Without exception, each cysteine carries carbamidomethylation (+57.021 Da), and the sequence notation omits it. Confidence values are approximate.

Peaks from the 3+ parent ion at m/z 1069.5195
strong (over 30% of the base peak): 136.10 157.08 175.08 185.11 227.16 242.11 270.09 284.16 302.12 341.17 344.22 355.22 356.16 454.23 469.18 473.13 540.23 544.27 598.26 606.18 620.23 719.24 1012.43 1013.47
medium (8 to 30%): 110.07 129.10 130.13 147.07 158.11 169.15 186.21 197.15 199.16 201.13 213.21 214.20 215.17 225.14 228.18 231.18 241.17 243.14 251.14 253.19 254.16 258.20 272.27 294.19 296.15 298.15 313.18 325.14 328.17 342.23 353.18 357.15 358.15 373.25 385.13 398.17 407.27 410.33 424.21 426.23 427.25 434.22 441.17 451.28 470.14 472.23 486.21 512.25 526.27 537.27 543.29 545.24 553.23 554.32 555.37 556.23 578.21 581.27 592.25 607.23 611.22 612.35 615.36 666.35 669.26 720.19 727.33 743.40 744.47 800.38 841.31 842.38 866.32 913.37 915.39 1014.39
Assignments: y1 = 147.07; y2 = 294.19; y3 = 407.27; y4 = 544.27; y5 = 615.36; y6 = 743.40; y8 = 915.39; y9 = 1012.43; b2 = 185.11; b3 = 284.16; b4 = 341.17; b5 = 454.23; b6 = 555.37; y1-H2O = 129.10; y4-H2O = 526.27; b6-H2O = 537.27; b7-H2O = 666.35; a2 = 157.08; a4 = 313.18; immonium H = 110.07; immonium Y = 136.10
Rank 1: ALVGLTEAPEELAEGDYICYPGDQAHIFK
Match confidence: 90%
Modified residues: only the fixed ones
Elemental formula: C144H216N34O47S
Intensity explained: 27%
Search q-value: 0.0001
Observed mass: 3205.537 Da
Stretches of unproven order: A1-L2, E7-Y20, G22-D23

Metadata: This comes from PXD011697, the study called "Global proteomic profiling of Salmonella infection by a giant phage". The sample under study is from Salmonella phage SPN3US. Recorded for this sample: material: cells; medium: M9CA medium with glucose. The protein sample was treated with trypsin for digestion. What were the spectra measured on? Orbitrap Fusion Lumos. Fragment m/z values are accurate only to about 0.5.